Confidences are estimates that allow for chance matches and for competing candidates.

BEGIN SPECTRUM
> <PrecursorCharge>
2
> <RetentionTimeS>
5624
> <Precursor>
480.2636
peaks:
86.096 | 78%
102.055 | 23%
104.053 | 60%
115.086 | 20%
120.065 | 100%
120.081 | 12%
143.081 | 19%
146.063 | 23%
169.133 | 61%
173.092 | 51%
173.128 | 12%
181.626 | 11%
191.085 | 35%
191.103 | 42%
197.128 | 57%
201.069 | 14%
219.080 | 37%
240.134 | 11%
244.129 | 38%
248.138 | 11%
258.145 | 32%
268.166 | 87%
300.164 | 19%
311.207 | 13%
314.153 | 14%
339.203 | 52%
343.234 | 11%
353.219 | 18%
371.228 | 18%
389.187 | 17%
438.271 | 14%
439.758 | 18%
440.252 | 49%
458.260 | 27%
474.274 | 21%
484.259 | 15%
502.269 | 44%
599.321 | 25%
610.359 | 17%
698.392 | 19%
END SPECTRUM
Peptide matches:
1. MSLGLPVAAT	near certain
Calculated mass: 958.5158 Da
Precursor error: -3.2 ppm
Intensity explained: 87%
Bonds covered: 7 of 9
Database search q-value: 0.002
Cleavage: one end was not made by the enzyme
Ions assigned:
86.096,L/I immonium
102.055,y1-H2O
104.053,M immonium
115.086,internal-AA-CO
120.065,y1
143.081,internal-AA
169.133,internal-PV-CO
173.092,y2-H2O
191.085,a2
191.103,y2
197.128,internal-PV
201.069,b2-H2O
219.080,b2
240.134,internal-SLG-H2O
244.129,y3-H2O
258.145,internal-SLG
268.166,internal-GLP
314.153,b3-H2O
339.203,internal-PVAA
371.228,internal-SLGL
389.187,b4
440.252,y5-H2O
458.260,y5
474.274,a5
484.259,b5-H2O
502.269,b5
599.321,b6
610.359,y7-H2O
698.392,b7

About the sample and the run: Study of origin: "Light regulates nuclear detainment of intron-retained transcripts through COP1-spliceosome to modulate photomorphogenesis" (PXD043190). Origin (species): Arabidopsis thaliana. Sample details: genotype: DCS2 overexpression (YFP tag); treatment: immunoprecipitation bait DCS2 (YFP tag). Digestion protease: trypsin. The mass spectrometer used was Orbitrap Fusion, with HCD as the fragmentation method.